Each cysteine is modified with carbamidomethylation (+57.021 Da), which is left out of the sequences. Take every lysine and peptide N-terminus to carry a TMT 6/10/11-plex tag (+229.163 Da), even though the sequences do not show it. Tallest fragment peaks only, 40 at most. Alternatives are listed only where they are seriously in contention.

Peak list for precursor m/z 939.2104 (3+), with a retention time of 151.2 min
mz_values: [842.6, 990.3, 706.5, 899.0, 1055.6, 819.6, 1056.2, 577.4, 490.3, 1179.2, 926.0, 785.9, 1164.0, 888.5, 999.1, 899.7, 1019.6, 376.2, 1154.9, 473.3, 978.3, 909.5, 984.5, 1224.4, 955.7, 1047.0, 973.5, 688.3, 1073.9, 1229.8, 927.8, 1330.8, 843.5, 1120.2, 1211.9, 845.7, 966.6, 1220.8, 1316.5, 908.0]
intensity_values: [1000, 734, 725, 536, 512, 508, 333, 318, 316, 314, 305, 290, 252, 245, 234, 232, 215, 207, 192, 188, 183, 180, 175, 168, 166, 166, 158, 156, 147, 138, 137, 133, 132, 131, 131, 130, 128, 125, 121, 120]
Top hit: LLIAGTNSSDLQQILSLLESNK, probability 90%
PTMs: only the fixed ones | Calculated monoisotopic mass: 2814.6108 Da | Share of listed intensity explained: 66% | Bond coverage: 9 of 21 | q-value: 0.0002 | From protein: Amino acid transporter heavy chain SLC3A2 (SLC3A2, P08195) | Position in protein: 375-396 | Observed mass: 2814.609 Da
Fragment annotation:
376.2 y1
473.3 y2-NH3
490.3 y2
577.4 y3
688.3 y4-H2O
706.5 y4
785.9 b13++
819.6 y5
842.6 b14++
899.0 b15++
909.5 y14++
990.3 b17-H2O++
999.1 b17++
1019.6 y7
1055.6 b18++
1120.2 b19++
1154.9 b20-H2O++
1164.0 b20++
1211.9 b21-H2O++
1220.8 b21++

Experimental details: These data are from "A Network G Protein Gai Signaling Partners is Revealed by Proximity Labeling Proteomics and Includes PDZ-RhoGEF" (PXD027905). The specimen is from Homo sapiens. The protease here was trypsin. Fragmentation was carried out by CID, with Orbitrap Fusion as the instrument. Low-resolution MS/MS; allow 0.5 m/z on fragment masses.